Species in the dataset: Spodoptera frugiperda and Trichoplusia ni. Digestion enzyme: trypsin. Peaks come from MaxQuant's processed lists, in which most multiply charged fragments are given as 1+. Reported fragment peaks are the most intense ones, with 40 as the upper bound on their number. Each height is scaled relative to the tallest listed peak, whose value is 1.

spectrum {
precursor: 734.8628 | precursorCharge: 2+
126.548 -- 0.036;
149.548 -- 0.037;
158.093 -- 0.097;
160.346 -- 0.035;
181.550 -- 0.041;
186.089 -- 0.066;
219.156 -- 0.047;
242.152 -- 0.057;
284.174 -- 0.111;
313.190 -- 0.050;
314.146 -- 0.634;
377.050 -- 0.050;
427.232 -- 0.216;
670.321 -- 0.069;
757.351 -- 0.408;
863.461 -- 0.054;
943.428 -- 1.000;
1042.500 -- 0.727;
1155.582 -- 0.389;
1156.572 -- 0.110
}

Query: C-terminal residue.
Lysine (K)

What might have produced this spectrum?
NAQLVWSQEEHK, 99%

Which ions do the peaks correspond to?
158.093 is a2, 186.089 is b2, 242.152 is QL internal, 284.174 is y2, 313.190 is AQL internal, 314.146 is b3, 427.232 is b4, 670.321 is y5, 757.351 is y6, 943.428 is y7, 1042.500 is y8, 1155.582 is y9